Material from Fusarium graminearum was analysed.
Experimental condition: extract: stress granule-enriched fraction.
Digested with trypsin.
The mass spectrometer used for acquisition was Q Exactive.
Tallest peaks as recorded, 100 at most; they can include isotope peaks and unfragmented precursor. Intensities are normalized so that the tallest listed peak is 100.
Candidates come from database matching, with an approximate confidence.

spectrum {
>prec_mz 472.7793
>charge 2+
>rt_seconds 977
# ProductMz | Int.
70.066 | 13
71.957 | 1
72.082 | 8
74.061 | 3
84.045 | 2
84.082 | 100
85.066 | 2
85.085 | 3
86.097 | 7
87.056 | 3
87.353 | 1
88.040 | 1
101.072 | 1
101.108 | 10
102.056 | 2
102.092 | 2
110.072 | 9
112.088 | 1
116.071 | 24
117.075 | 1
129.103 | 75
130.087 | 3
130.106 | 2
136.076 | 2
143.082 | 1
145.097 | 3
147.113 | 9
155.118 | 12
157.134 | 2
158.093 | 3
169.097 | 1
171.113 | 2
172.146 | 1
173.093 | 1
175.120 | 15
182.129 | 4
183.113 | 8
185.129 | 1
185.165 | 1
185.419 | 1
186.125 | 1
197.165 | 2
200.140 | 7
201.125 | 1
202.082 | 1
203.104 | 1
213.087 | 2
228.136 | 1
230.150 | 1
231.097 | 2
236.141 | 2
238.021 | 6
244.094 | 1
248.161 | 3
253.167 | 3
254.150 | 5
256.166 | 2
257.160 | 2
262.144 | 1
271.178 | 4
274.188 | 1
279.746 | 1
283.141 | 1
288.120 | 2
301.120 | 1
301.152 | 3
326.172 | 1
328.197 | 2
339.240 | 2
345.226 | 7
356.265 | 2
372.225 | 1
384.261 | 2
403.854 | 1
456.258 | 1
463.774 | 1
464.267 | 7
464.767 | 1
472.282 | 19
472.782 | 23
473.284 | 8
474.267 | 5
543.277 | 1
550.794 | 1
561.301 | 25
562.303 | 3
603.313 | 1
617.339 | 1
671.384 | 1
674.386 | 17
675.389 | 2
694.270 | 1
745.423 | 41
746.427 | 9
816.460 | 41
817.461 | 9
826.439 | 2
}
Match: KAALSEAVR (confident)
Modifications: none | Chemical formula: C40H73N13O13 | Calculated monoisotopic mass: 943.5451 Da | Mass error: -1.1 ppm | Bonds covered: 7 of 8 | Taxon: Gibberella zeae | Order not fixed by the main ion series: S5-E6
Explained peaks: 72.082 imm V, 84.045 imm E-H2O, 84.082 imm K-NH3, 85.085 imm K-NH3 13C, 86.097 imm L/I, 101.108 a1+, 102.056 imm E, 112.088 imm R-NH3, 143.082 AA internal, 157.134 AL-CO internal, 158.093 y1-NH3+, 171.113 AV internal, 172.146 a2+, 175.120 y1+, 182.129 b2-H2O+, 183.113 b2-NH3+, 185.129 AL internal, 200.140 b2+, 201.125 LS internal, 253.167 b3-H2O+, 254.150 b3-NH3+, 256.166 AAL internal, 257.160 y2-NH3+, 271.178 b3+, 274.188 y2+, 288.120 SEA internal, 328.197 y3-NH3+, 345.226 y3+, 356.265 a4+, 384.261 b4+, 456.258 y4-H2O+, 463.774 p-H2O++, 464.267 p-NH3++, 464.767 p-NH3++ 13C, 472.782 p++, 473.284 p++ 13C, 561.301 y5+, 562.303 y5+ 13C, 674.386 y6+, 675.389 y6+ 13C, 745.423 y7+, 746.427 y7+ 13C, 816.460 y8+, 817.461 y8+ 13C